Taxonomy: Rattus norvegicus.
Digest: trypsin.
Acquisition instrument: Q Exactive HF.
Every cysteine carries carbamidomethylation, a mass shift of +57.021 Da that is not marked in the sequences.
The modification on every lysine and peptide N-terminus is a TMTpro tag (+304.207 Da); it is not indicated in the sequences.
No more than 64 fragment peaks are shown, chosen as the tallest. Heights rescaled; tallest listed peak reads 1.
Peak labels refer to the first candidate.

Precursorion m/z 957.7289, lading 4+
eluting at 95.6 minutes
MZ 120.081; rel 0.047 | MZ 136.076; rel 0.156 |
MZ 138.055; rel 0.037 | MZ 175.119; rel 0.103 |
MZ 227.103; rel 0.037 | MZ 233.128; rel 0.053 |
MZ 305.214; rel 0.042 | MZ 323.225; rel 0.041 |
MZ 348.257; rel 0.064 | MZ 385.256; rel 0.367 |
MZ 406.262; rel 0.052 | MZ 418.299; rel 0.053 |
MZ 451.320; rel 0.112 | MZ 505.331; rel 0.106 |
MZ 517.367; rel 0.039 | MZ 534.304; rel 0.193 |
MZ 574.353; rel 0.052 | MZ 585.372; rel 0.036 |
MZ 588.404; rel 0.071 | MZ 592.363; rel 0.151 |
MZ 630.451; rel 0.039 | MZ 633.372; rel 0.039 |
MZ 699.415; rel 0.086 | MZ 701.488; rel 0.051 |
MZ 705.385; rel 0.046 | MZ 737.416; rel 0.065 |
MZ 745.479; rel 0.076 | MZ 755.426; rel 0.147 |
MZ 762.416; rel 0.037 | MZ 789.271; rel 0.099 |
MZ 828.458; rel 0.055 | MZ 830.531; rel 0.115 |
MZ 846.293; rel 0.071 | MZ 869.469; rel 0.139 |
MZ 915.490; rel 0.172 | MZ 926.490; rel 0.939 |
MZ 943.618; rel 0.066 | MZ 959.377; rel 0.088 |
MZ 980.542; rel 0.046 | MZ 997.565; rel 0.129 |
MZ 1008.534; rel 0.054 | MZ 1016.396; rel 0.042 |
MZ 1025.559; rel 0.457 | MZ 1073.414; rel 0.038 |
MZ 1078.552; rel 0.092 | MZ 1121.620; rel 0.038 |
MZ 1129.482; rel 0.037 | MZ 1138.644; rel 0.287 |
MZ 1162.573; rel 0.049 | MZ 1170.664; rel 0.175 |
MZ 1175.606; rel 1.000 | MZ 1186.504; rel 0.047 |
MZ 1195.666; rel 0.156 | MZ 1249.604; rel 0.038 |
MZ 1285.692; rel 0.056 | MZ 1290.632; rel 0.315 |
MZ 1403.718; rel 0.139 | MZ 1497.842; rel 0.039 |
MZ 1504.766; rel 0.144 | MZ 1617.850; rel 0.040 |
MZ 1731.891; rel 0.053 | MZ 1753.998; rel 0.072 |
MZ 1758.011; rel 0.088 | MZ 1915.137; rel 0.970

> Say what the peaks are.
  175.119 y1
  385.256 y3
  585.372 y5
  699.415 y6
  828.458 y7
  915.490 y8
  1078.552 y9
  1175.606 y10
  1290.632 y11
  1403.718 y12
  1504.766 y13
  1617.850 y14
  1731.891 y15
  406.262 b1
  505.331 b2
  592.363 b3
  755.426 b4
  869.469 b5
  926.490 b6
  1025.559 b7
  1138.644 b8
  1195.666 b9
  574.353 b3-H2O
  737.416 b4-H2O
  1008.534 b7-NH3
  1121.620 b8-NH3
  997.565 a7
  227.103 int. PE
  136.076 immonium Y
  305.214 cleaved tag

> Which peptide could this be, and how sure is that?
TVSYNGVLGPECGTEDINLTLDPYSENSIPLR (prob. 99%)

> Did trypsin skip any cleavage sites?
Missed sites: 0.

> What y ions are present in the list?
y1, y3, y5, y6, y7, y8, y9, y10, y11, y12, y13, y14 and y15.